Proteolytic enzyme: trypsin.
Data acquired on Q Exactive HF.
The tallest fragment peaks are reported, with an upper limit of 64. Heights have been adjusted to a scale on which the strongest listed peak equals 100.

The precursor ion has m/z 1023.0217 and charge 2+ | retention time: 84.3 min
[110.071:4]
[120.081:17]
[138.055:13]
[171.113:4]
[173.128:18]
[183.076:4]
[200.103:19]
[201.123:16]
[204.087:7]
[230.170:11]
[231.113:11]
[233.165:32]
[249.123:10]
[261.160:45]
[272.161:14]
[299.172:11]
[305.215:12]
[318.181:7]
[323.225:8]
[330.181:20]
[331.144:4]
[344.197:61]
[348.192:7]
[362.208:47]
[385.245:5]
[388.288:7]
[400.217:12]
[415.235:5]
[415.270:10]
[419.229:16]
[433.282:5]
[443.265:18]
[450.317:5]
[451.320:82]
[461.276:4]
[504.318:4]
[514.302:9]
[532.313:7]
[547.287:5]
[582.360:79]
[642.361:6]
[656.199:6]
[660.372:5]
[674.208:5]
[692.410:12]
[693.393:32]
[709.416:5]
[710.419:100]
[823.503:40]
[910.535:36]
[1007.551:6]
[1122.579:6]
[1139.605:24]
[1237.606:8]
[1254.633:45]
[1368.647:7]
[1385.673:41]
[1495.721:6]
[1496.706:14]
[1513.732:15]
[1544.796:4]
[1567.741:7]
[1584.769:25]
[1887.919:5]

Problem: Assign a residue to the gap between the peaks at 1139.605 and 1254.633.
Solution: The spacing comes out at 115.028. That corresponds to aspartate (D), residue mass 115.027.

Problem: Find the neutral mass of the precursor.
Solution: (m/z − 1.00728) × 2 = 2044.029 Da.

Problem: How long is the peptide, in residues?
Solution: A total of 15 residues.

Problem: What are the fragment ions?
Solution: 451.320 y1 +K[TMTpro] | 582.360 y2 +M | 710.419 y3 +Q | 823.503 y4 +I | 910.535 y5 +S | 1139.605 y7 +DN | 1254.633 y8 +D | 1385.673 y9 +M | 1513.732 y10 +Q | 1584.769 y11 +A | 261.160 b2 +IF | 362.208 b3 +T | 461.276 b4 +V | 532.313 b5 +A | 660.372 b6 +Q | 692.410 y3-18 | 693.393 y3-17 | 1007.551 y6-17 | 1122.579 y7-17 | 1237.606 y8-17 | 1368.647 y9-17 | 1495.721 y10-18 | 1496.706 y10-17 | 1567.741 y11-17 | 344.197 b3-18 | 443.265 b4-18 | 514.302 b5-18 | 642.361 b6-18 | 233.165 a2 | 433.282 a4 | 504.318 a5 | 171.113 int VA | 173.128 int TV-28 | 200.103 int AQ | 201.123 int TV | 231.113 int FT-18 | 249.123 int FT | 272.161 int TVA | 299.172 int VAQ | 330.181 int FTV-18 | 331.144 int AQM | 348.192 int FTV | 400.217 int TVAQ | 419.229 int FTVA | 120.081 immonium F | 305.215 intact tag

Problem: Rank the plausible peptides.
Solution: {"IFTVAQMDDNSIQMK[TMTpro]": 0.99}

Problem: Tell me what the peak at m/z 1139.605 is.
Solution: m/z 1139.605 = y7; the last 7 residues (DNSIQMK), charge 1+.